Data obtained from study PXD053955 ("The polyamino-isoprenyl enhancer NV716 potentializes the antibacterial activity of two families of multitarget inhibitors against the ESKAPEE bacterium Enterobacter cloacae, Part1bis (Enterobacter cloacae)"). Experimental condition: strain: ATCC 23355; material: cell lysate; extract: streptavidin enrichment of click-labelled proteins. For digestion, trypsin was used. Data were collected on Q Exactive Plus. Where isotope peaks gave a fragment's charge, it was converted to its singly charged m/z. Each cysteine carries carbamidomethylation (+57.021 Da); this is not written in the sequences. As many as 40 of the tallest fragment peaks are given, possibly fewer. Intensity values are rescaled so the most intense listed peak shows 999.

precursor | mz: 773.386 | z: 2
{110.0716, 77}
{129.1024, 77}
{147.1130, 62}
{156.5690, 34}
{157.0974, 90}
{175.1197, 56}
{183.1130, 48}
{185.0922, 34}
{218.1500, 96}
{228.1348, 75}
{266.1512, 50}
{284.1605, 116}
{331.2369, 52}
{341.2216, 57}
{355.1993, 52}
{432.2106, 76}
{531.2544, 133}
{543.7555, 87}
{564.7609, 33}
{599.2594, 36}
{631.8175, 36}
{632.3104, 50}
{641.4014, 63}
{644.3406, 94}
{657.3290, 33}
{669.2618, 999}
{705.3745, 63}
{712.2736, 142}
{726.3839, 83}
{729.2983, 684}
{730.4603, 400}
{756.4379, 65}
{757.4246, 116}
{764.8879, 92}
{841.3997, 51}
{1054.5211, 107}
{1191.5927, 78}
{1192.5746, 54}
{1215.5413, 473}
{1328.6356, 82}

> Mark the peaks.
110.0716 [immonium H], 129.1024 [y1-H2O], 147.1130 [y1], 157.0974 [a2], 185.0922 [b2], 218.1500 [y2], 266.1512 [b3-H2O], 284.1605 [b3], 331.2369 [y3], 355.1993 [b4], 543.7555 [b10^2+], 599.2594 [b11-H2O^2+], 631.8175 [y11^2+], 705.3745 [b7], 726.3839 [y6], 764.8879 [parent-NH3^2+], 841.3997 [y7], 1054.5211 [y9], 1191.5927 [y10], 1215.5413 [b11], 1328.6356 [b12]

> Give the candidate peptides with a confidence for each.
SPVAHNVDHEEIAK (0.99)

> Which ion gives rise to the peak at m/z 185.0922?
m/z 185.0922 is identified as b2, representing the first 2 residues (SP), charge 1+.

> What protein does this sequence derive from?
3-demethylubiquinone-9 3-methyltransferase (ubiG_2, A0A377LWQ3), residues 6 to 19 (other genes whose proteins hold it: 1).

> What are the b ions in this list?
b2, b3, b4, b7, b10, b11 and b12.